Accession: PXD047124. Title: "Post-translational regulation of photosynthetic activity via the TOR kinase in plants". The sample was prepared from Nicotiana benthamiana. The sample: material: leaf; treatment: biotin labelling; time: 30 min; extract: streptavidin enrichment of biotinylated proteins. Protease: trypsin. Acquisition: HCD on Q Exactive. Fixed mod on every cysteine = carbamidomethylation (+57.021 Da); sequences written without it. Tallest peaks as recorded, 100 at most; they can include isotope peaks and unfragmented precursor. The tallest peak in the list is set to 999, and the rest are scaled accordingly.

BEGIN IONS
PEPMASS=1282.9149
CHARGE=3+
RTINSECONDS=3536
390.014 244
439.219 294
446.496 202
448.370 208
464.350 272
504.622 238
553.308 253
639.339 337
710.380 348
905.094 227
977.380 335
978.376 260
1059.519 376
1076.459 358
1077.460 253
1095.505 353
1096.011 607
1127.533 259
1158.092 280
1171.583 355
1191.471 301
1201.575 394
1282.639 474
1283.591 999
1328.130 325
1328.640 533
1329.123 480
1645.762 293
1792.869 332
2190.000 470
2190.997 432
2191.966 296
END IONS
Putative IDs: {"DDEEIM(ox)DLVDPSAPLPDWFTEQDLANYASLYEK at M+1": "60%", "DDEEIM(ox)DLVDPSAPLPDWFTEEDLANYASLYEK": "30%"}
Observed mass: 3845.723 Da (M+1 peak)
Interpreted peaks (first sequence): 439.22 y3, 639.34 y5, 710.38 y6, 977.38 b8, 978.38 b8 M+1, 1076.46 b9, 1077.46 b9 M+1, 1095.51 y18^2, 1096.01 y18^2 M+1, 1171.58 y10, 1191.47 b10, 1328.13 y23^2, 1328.64 y23^2 M+1, 2190.00 y18, 2191.00 y18 M+1